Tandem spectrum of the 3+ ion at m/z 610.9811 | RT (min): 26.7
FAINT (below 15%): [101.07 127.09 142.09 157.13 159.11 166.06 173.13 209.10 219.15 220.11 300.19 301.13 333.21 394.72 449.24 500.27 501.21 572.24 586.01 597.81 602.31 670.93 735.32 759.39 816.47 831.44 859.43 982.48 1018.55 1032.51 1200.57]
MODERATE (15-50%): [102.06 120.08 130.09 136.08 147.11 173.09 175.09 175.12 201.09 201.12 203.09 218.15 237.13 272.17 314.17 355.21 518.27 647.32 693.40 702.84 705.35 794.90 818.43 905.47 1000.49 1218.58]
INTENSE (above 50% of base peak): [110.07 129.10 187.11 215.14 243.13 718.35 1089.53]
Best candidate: LEALK[+58.0055]EGGGSLAEYHAK (75%)
Neutral mass: 1829.921 Da
Assignments:
y1 +K: 147.11
y2 +A: 218.15
y3 +H: 355.21
y4 +Y: 518.27
y5 +E: 647.32
y6 +A: 718.35
y7 +L: 831.44
y10 +GGS: 1032.51
y11 +G: 1089.53
y12 +E: 1218.58
y13^2 +K[+58.0055]: 702.84
y14^2 +L: 759.39
y15^2 +A: 794.90
y16^2 +E: 859.43
b2 +LE: 243.13
b3 +A: 314.17
b10: 1000.49
y1-H2O: 129.10
y1-NH3: 130.09
y2-NH3: 201.12
y12-H2O: 1200.57
b10-H2O: 982.48
a2: 215.14
internal EA-CO: 173.09
internal EA: 201.09
internal HA: 209.10
internal LK[+58.0055]: 300.19
internal YH: 301.13
internal EALK[+58.0055]: 500.27
internal AEYH: 501.21
Imm-E: 102.06
Imm-H: 110.07
Imm-Y: 136.08

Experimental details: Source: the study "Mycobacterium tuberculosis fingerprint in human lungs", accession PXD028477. Species in the dataset: Homo sapiens and Mycobacterium tuberculosis H37Rv. EBC lyophilised; 35 µg protein in 5% SDS, TCEP/chloroacetamide, S-Trap trypsin digestion; nanoLC C18 50 cm, 60 min gradient, Q Exactive HF-X DDA top12 HCD; Mascot search against human and M. tuberculosis H37Rv. Sample details: material: exhaled breath condensate; extract: total protein, trypsin digest. Protein digestion was performed with trypsin. The mass spectrometer used for acquisition was Q Exactive HF-X.